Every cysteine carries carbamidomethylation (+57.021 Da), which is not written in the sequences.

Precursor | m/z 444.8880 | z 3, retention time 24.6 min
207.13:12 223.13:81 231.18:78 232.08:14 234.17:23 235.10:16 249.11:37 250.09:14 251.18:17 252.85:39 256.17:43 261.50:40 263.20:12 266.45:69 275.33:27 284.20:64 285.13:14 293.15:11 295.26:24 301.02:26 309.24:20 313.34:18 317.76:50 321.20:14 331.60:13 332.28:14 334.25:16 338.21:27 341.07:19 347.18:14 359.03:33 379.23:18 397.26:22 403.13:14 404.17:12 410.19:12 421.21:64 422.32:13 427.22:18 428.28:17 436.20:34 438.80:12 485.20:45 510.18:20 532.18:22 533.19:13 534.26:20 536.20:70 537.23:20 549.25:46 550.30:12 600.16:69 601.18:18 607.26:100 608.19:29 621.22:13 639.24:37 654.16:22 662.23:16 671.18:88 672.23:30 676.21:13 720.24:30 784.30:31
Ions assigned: 338.21 (y2+ +YR), 485.20 (y3+ +M[+15.9949]), 600.16 (y4+ +D), 671.18 (y5+ +A), 784.30 (y6+ +L), 534.26 (y8++ +PW), 549.25 (b4+), 275.33 (b4++), 662.23 (b5+ +L), 331.60 (b5++), 532.18 (b4-NH3+), 550.30 (b4+ M+1), 601.18 (y4+ M+1), 672.23 (y5+ M+1)
Proposed peptide: KHPWLADM[+15.9949]YR
Confidence: high
PTMs: oxidation on M8 | Precursor mass error: -1.7 ppm | Explained intensity: 24% | Bond coverage: 6 of 9 | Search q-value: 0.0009 | Species: Bacillus subtilis | Precursor neutral mass: 1331.642 Da

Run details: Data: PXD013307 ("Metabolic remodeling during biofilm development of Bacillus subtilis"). The specimen is from Bacillus subtilis subsp. subtilis NCIB 3610 = ATCC 6051 = DSM 10. Sample conditions: strain: NCIB 3610; material: pellicle biofilm cells; time: 32 h. Enzyme used for proteolysis: trypsin. Fragment ions were generated by HCD. Fragment m/z values are accurate only to about 0.5.